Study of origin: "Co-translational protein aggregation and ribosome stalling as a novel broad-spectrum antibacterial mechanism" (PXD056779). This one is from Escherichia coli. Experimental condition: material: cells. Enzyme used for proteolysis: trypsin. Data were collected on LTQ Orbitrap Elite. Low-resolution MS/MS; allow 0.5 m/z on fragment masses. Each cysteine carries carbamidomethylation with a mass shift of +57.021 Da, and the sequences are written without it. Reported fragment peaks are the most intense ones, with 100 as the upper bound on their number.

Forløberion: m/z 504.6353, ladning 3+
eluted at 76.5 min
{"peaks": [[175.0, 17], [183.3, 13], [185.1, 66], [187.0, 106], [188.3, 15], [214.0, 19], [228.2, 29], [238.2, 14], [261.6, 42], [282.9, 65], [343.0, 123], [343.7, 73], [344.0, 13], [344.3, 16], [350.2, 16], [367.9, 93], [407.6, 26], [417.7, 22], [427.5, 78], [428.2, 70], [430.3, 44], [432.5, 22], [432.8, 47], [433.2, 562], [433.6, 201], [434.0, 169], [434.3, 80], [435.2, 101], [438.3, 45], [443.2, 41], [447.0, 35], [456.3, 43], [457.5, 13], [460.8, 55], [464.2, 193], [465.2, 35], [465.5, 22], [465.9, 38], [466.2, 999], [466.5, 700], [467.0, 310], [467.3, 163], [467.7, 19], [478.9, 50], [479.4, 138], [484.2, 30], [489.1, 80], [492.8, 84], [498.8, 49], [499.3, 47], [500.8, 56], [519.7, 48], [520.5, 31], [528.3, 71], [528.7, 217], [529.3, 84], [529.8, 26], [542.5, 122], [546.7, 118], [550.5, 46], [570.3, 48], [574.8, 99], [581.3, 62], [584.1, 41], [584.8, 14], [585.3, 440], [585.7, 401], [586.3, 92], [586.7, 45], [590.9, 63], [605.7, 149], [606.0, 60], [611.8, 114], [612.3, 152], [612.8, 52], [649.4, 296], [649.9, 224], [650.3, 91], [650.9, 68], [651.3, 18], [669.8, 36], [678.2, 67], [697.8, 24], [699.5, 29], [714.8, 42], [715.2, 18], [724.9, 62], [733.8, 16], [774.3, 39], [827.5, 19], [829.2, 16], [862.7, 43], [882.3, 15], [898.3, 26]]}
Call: DVKIEIEAIAVRR (confidence 0.99)
PTMs: none
Mass error: +0.6 ppm
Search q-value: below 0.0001
From protein: 2-iminobutanoate/2-iminopropanoate deaminase (ridA, P0AF93)
Species: Escherichia coli
Observed mass: 1510.884 Da
Peak assignments: 187.0: a2; 343.0: b3 or y6^2; 430.3: y3; 433.2: y11^3; 438.3: b4-H2O; 456.3: b4; 457.5: b4 iso1; 464.2: y8^2; 466.2: y12^3; 528.7: y9^2; 585.7: y10^2; 649.4: y11^2; 827.5: b7